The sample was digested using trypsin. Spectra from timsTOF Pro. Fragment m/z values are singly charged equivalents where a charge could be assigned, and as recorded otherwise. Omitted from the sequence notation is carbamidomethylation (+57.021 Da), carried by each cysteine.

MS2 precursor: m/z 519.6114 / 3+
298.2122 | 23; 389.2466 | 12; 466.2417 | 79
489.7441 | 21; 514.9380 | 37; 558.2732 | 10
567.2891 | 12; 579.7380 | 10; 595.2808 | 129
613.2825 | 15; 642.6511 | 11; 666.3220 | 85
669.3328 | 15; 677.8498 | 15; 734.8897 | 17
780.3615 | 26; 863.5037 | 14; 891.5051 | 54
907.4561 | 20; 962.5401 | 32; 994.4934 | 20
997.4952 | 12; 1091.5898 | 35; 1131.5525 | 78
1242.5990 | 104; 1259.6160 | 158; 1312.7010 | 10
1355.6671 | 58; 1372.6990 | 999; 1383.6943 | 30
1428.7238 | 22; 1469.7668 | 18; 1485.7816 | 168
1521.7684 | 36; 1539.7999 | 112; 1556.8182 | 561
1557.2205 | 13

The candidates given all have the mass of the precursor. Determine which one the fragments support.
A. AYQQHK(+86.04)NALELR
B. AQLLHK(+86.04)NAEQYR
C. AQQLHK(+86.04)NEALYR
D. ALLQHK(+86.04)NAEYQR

The answer is D. b and y ions matched: 1 for A, 10 for B, 1 for C and 13 for D.

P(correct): 90%
Peak assignments: 466.2417 is y3+, 595.2808 is y4+, 666.3220 is y5+, 780.3615 is y6+, 994.4934 is y7+, 1131.5525 is y8+, 1259.6160 is y9+, 1372.6990 is y10+, 1485.7816 is y11+, 298.2122 is b3+, 891.5051 is b7+, 962.5401 is b8+, 1091.5898 is b9+, 1242.5990 is y9-NH3+, 1355.6671 is y10-NH3+, 677.8498 is y10-H2O++, 734.8897 is y11-NH3++, 1556.8182 is prec+